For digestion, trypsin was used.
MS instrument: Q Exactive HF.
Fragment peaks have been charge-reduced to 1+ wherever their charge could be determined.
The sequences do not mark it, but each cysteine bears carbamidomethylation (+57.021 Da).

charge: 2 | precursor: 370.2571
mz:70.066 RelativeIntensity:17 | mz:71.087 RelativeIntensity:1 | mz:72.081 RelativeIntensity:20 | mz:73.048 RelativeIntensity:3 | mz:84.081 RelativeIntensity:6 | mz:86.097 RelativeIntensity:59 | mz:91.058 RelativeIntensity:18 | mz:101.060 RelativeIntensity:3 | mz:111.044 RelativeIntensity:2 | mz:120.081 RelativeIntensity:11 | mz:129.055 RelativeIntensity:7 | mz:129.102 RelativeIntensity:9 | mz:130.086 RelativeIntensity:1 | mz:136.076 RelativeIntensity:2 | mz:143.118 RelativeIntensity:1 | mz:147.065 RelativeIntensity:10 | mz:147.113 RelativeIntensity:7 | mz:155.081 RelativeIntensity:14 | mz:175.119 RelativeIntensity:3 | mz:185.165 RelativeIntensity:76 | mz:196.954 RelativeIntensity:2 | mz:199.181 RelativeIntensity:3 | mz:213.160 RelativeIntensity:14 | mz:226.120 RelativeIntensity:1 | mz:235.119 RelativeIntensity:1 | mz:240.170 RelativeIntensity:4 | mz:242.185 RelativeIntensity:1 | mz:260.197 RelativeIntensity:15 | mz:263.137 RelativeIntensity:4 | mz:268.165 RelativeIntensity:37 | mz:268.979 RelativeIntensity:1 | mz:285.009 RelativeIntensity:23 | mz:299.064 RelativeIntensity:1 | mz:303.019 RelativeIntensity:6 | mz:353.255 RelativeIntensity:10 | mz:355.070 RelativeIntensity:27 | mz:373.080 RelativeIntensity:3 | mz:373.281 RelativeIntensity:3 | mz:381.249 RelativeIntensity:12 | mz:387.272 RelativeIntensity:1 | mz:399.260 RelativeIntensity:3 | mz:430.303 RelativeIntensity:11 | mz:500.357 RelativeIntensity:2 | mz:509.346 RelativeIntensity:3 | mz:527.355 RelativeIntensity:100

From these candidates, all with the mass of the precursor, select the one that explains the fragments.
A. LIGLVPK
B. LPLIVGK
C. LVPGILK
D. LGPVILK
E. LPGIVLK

(C)
b and y ions matched in the spectrum: 1 for A, 1 for B, 6 for C, 4 for D and 4 for E.

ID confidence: 0.99
Peak identities:
| m/z | ion |
|---|---|
| 147.113 | y1 |
| 260.197 | y2 |
| 373.281 | y3 |
| 430.303 | y4 |
| 527.355 | y5 |
| 213.160 | b2 |
| 129.102 | y1-18 |
| 130.086 | y1-17 |
| 242.185 | y2-18 |
| 185.165 | a2 |
| 155.081 | internal PG |
| 268.165 | internal PGI |
| 381.249 | internal PGIL |
| 70.066 | imm(P) |
| 72.081 | imm(V) |
| 84.081 | imm(K-17) |
| 86.097 | imm(L/I) |